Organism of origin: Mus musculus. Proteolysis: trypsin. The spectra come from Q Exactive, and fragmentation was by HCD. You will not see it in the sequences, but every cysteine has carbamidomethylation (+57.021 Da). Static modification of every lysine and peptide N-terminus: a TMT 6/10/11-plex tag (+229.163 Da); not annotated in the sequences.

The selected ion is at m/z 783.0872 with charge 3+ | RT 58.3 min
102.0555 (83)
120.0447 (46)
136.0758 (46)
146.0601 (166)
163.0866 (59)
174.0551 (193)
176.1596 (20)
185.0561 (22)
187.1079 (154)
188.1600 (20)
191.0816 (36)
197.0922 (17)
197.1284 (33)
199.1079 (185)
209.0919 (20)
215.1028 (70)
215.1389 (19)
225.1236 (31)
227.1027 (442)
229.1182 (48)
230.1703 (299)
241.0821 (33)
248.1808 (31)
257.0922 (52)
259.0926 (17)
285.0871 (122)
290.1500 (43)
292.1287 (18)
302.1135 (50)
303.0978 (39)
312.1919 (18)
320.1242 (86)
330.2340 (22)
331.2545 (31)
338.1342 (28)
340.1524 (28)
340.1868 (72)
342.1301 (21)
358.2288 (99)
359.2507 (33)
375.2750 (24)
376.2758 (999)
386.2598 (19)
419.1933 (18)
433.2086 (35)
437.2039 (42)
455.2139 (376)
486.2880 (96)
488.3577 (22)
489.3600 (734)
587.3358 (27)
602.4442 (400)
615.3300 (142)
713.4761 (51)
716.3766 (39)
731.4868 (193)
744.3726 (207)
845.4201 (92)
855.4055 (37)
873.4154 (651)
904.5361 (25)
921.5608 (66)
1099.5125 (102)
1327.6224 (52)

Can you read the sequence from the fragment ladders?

Precursor m/z 783.0872, charge 3+, neutral mass 2346.240 Da.

Stepping through the y ions from the C-terminus, beginning from water plus a proton (19.018):
y1 376.2758: +357.2580 = K(+229.16)
y2 489.3600: +113.0842 = L/I
y3 602.4442: +113.0842 = L/I
y4 731.4868: +129.0426 = E
y5 921.5608: +190.0740 = W(+3.99)
How far from the last y ion to MH+? 1425.69 = an unread stretch

For the b series, read from the N-terminus and start from a proton (1.007):
b1 358.2288: +357.2215 = Q with the terminal +229.16
b2 486.2880: +128.0592 = Q
b3 615.3300: +129.0420 = E
b4 744.3726: +129.0426 = E
b5 873.4154: +129.0428 = E
b7 1099.5125: +226.0971 = a gap that could be E + P
b9 1327.6224: +228.1099 = a gap that could be D + L/I, or E + V, or M + P

b 1327.6224 plus y 921.5608 differs from the neutral mass plus two protons by 99.07 = V

Putting the steps together: QQEEE[gap 226.0971][gap 228.1099]VW[+3.9949]ELLK. This is not a full sequence. L = Leu or Ile.

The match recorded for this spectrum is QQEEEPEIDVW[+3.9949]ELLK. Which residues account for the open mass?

The gap of 226.0971 is PE, calculated 226.095.
The gap of 228.1099 is ID, calculated 228.111.
Peptide mass: 2346.236 Da (calculated).

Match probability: 0.90
Identified fragments: 376.2758 is y1, 489.3600 is y2, 602.4442 is y3, 731.4868 is y4, 921.5608 is y5, 358.2288 is b1, 486.2880 is b2, 615.3300 is b3, 744.3726 is b4, 873.4154 is b5, 1099.5125 is b7, 1327.6224 is b9, 359.2507 is y1-NH3, 713.4761 is y4-H2O, 904.5361 is y5-NH3, 855.4055 is b5-H2O, 330.2340 is a1, 587.3358 is a3, 716.3766 is a4, 845.4201 is a5, 187.1079 is int(DV-CO), 199.1079 is int(EP-CO), 209.0919 is int(EP-H2O), 215.1028 is int(DV), 227.1027 is int(EP), 229.1182 is int(ID), 241.0821 is int(EE-H2O), 259.0926 is int(EE), 290.1500 is int(VW[+3.9949]), 292.1287 is int(W[+3.9949]E-CO), 302.1135 is int(W[+3.9949]E-H2O), 320.1242 is int(W[+3.9949]E), 340.1868 is int(PEI), 419.1933 is int(VW[+3.9949]E), 433.2086 is int(W[+3.9949]EL), 455.2139 is int(PEID), 102.0555 is imm. E, 230.1703 is whole tag